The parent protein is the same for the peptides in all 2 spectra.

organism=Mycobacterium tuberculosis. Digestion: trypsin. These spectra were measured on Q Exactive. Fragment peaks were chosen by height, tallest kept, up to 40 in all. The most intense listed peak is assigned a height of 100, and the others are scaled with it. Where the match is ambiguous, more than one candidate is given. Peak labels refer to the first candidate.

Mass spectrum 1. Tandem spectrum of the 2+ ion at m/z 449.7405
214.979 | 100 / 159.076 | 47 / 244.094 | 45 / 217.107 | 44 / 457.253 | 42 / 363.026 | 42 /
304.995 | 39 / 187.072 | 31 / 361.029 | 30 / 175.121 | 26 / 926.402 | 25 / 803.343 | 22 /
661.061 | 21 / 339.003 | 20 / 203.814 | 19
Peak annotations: 175.121 y1+ +R, 457.253 y4+ +PNA, 187.072 b2+ +DA, 244.094 b3+ +G, 159.076 a2+
Peptide matches:
  DAGVVPNAR (98%)

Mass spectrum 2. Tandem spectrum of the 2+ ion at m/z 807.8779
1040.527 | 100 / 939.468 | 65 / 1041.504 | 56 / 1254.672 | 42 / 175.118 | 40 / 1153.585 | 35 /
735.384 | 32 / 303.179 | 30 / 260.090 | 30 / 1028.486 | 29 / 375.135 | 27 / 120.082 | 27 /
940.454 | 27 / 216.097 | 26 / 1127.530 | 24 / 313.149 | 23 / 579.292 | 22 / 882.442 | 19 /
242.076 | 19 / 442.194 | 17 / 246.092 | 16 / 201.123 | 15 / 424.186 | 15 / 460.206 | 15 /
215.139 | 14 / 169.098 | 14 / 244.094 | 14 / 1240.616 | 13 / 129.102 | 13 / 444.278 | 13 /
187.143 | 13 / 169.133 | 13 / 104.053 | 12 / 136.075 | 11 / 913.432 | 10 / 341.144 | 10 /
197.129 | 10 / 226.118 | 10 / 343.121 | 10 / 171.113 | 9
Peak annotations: 175.118 y1+ +R, 913.432 y7+, 1028.486 y8+ +D, 1127.530 y9+ +V, 1240.616 y10+ +L, 246.092 b2+ +MN, 375.135 b3+ +E, 104.053 immonium M, 136.075 immonium Y
Peptide matches:
  MNELVDTTEMYLR (99%)

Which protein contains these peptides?
Iron-dependent repressor IdeR (ideR, P9WMH1).

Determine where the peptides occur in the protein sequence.
MNELVDTTEMYLR (1-13), DAGVVPNAR (186-194).

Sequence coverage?
The covered part amounts to 22 of 230 residues (10%).